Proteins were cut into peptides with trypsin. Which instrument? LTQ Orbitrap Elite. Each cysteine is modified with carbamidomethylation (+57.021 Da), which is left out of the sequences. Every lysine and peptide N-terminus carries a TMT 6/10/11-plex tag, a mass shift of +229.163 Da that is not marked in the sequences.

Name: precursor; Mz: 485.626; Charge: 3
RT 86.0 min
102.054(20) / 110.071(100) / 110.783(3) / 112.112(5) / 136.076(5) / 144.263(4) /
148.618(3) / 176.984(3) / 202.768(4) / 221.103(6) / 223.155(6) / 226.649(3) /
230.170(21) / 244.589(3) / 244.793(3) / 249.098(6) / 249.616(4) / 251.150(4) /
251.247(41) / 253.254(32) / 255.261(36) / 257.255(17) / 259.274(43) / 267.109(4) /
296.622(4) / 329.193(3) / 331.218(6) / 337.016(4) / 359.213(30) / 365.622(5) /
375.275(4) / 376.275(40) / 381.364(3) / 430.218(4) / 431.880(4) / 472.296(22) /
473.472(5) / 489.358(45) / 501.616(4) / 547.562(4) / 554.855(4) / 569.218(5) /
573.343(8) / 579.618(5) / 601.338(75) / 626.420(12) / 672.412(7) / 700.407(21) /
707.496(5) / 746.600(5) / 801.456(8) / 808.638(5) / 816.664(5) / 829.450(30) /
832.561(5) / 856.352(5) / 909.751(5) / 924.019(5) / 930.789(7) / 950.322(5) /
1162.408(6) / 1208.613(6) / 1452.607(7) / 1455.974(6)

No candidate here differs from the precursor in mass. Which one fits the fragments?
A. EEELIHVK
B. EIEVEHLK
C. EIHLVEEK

EIEVEHLK, listed as B.

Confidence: 0.99
Labelled peaks: y1 = 376.275, y2 = 489.358, y3 = 626.420, b1 = 359.213, b2 = 472.296, b3 = 601.338, b4 = 700.407, b5 = 829.450, a1 = 331.218, a3 = 573.343, a4 = 672.412, a5 = 801.456, internal-HL-CO = 223.155, internal-EH-H2O = 249.098, internal-HL = 251.150, internal-EH = 267.109, E immonium = 102.054, H immonium = 110.071, tag ion = 230.170